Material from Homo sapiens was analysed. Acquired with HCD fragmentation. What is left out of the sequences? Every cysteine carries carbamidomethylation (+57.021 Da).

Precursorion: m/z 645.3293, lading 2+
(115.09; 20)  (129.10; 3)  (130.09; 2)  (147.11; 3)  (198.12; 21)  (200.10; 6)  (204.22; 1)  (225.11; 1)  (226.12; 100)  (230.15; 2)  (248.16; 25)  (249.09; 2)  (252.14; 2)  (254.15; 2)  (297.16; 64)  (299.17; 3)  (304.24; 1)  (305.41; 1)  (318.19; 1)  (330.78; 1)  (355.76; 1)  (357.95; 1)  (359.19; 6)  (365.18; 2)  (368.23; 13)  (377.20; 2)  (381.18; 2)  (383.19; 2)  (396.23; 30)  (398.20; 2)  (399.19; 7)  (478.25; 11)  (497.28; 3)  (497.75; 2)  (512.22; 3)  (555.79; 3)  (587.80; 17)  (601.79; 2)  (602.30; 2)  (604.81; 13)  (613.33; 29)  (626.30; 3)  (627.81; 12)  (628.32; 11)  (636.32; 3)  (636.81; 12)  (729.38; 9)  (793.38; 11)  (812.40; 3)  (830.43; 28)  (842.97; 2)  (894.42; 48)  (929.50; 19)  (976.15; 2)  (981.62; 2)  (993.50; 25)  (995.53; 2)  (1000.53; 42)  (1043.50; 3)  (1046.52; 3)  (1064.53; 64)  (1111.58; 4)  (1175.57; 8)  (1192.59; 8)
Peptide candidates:
1. PQAVTM[+15.9949]PATETK (prob. 0.99)
Mods: oxidation on M6; Monoisotopic mass: 1288.6333 Da; Mass error: +8.3 ppm; Matched intensity: 86%; Organism: Homo sapiens; Observed mass: 1288.644 Da; Stretches of unproven order: M6-A8
Fragment matches:
129.10  y1-H2O
130.09  y1-NH3
147.11  y1
198.12  a2
200.10  QA internal
226.12  b2
230.15  y2-H2O
248.16  y2
249.09  TM[+15.9949] internal
297.16  b3
299.17  QAV internal
359.19  y3-H2O
368.23  a4
377.20  y3
396.23  b4
399.19  PATE internal
478.25  y4
497.28  b5
587.80  y11-H2O(2+)
613.33  parent-CH4SO(2+)
626.30  b6-H2O
636.32  parent-H2O(2+)
636.81  parent-NH3(2+)
729.38  y7-CH4SO
793.38  y7
812.40  b8
830.43  y8-CH4SO
894.42  y8
929.50  y9-CH4SO
993.50  y9
1000.53  y10-CH4SO
1046.52  y10-H2O
1064.53  y10
1175.57  y11-NH3
1192.59  y11